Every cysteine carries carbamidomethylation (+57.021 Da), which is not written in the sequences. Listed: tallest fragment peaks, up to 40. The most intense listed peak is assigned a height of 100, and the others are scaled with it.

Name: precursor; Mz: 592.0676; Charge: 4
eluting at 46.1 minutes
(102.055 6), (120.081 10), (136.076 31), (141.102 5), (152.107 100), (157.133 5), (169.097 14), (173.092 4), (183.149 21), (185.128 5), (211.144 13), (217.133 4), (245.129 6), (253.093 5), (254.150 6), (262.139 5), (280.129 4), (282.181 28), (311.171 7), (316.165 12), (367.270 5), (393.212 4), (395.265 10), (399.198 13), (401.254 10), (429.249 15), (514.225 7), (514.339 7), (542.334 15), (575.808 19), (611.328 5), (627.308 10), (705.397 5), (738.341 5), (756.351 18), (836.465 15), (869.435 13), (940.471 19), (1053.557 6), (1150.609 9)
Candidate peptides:
- FPAIIYGGK(cr)EAPLAIELDHDK - 0.99
Mods: crotonylation on K9
Theoretical neutral mass: 2364.2365 Da
Precursor error: +2.0 ppm
Backbone bonds with an ion: 15 of 20
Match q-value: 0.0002
Organism: Escherichia coli
Order not fixed by the main ion series: F1-P2, G7-E10, D20-K21
Peak identities:
102.06 → Imm-E
120.08 → Imm-F
136.08 → Imm-Y
141.10 → PA-CO internal
157.13 → AI-CO internal
169.10 → PA internal
183.15 → PL-CO internal
185.13 → AI internal
211.14 → PL internal
217.13 → a2
245.13 → b2
253.09 → DH internal
254.15 → GK(cr) internal
262.14 → y2
282.18 → PAI internal
311.17 → GGK(cr) internal
316.17 → b3
395.27 → PAII internal
399.20 → y3
401.25 → a4
429.25 → b4
514.23 → y4
514.34 → a5
542.33 → b5
575.81 → y10++
611.33 → y11++
627.31 → y5
705.40 → b6
738.34 → y6-H2O
756.35 → y6
869.44 → y7
940.47 → y8
1053.56 → y9
1150.61 → y10

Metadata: Derived from Escherichia coli. Conditions of this sample: material: whole-cell protein; genotype: wild type; extract: crotonyl-lysine peptide enrichment. Peptides were generated by digestion with trypsin. Acquisition: HCD on Q Exactive.